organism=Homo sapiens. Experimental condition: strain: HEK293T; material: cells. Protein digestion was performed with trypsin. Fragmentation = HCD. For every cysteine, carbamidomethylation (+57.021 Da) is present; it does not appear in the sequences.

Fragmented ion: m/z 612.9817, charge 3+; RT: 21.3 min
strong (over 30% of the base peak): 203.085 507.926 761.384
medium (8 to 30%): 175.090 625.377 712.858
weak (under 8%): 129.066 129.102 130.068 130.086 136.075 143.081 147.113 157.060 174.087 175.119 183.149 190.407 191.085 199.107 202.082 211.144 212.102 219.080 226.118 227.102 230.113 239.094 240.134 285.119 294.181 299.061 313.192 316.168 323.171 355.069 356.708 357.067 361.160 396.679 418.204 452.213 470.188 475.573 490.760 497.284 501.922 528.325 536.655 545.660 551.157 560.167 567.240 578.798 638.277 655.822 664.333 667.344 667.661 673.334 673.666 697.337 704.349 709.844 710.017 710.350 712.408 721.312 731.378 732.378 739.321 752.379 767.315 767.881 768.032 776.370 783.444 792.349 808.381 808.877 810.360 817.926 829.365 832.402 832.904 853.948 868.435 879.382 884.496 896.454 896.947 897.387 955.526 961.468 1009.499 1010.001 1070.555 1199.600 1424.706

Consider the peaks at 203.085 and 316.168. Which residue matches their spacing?
A difference of 113.083 is observed; it matches leucine or isoleucine (L/I), residue mass 113.084.

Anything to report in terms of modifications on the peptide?
No modifications to list.

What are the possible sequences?
MALPPQEDATASPPRQK - 99%

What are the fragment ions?
m/z 129.102: y1-H2O
m/z 130.086: y1-NH3
m/z 147.113: y1
m/z 175.090: a2
m/z 183.149: int LP-CO
m/z 203.085: b2
m/z 211.144: int LP
m/z 226.118: int PQ
m/z 313.192: y5++
m/z 316.168: b3
m/z 323.171: int PPQ
m/z 356.708: y6++
m/z 452.213: int PPQE
m/z 470.188: int PQED
m/z 507.926: y14+++
m/z 528.325: y4
m/z 567.240: int PPQED
m/z 625.377: y5
m/z 638.277: int PPQEDA
m/z 655.822: y12-NH3++
m/z 664.333: y12++
m/z 704.349: y13-NH3++
m/z 712.408: y6
m/z 712.858: y13++
m/z 752.379: y14-H2O++
m/z 761.384: y14++
m/z 783.444: y7
m/z 817.926: y15++
m/z 884.496: y8
m/z 955.526: y9
m/z 1070.555: y10
m/z 1199.600: y11
m/z 1424.706: y13